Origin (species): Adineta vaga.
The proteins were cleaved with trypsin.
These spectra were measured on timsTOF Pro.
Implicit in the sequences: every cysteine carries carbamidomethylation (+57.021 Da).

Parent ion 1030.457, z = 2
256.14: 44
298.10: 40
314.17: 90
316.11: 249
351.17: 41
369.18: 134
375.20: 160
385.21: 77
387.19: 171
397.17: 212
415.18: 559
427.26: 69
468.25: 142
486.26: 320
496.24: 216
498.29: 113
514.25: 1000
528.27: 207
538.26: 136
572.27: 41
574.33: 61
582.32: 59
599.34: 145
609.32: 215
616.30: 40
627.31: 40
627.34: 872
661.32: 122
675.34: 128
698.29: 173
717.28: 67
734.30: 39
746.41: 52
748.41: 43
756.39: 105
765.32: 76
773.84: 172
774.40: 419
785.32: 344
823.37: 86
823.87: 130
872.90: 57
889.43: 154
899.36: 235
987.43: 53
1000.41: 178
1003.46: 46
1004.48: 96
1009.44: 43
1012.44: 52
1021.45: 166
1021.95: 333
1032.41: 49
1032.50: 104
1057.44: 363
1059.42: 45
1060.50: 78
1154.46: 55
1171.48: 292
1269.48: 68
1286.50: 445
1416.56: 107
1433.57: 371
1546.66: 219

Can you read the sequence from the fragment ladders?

Since the precursor at m/z 1030.457 has charge 2+, its neutral mass is 2058.899 Da.

Reading the y ions from the C-terminus, with water plus a proton (19.018) as the start:
y? 375.20: +356.18 = an unread stretch
y? 538.26: +163.06 = Y
y? 698.29: +160.03 = C(+57.02)
y? 785.32: +87.03 = S
y? 899.36: +114.04 = N
y? 1000.41: +101.05 = T
y? 1057.44: +57.03 = G
y? 1171.48: +114.04 = N
y? 1286.50: +115.02 = D
y? 1433.57: +147.07 = F
y? 1546.66: +113.09 = L/I
Final y -> MH+: 513.25 = an unread stretch

b ions, from the N-terminus, starting at a proton (1.007):
b? 316.11: +315.10 = tentatively E + W, order unknown
b? 415.18: +99.07 = V
b? 514.25: +99.07 = V
b? 627.34: +113.09 = L/I
b? 774.40: +147.06 = F
b? 889.43: +115.03 = D
b? 1003.46: +114.03 = N
b? 1060.50: +57.04 = G

Sequence with mass gaps: (315.10 Da)VVLFDNGTNSCY(356.18 Da). Mass does not tell L from I, so L stands for either.

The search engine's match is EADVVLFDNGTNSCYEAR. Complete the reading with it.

EAD accounts for the 315.10 gap (calc. 315.107).
EAR accounts for the 356.18 gap (calc. 356.181).
The peptide's calculated mass is 2058.895 Da.

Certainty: confident
Fragment matches:
ion	m/z
y3	375.20
y4	538.26
y5	698.29
y6	785.32
y7	899.36
y8	1000.41
y9	1057.44
y10	1171.48
y11	1286.50
y12	1433.57
y12(2+)	717.28
y13	1546.66
y13(2+)	773.84
y14(2+)	823.37
y15(2+)	872.90
b3	316.11
b4	415.18
b5	514.25
b6	627.34
b7	774.40
b8	889.43
b9	1003.46
b10	1060.50
y10-NH3	1154.46
y11-NH3	1269.48
y12-NH3	1416.56
y13-NH3(2+)	765.32
b3-H2O	298.10
b4-H2O	397.17
b5-H2O	496.24
b6-H2O	609.32
b7-H2O	756.39
a4	387.19
a5	486.26
a6	599.34
a7	746.41
a10	1032.50
precursor-H2O(2+)	1021.45
precursor-NH3(2+)	1021.95
int. DVV	314.17
int. ADVV	385.21
int. DVVL	427.26
y14(2+)+i	823.87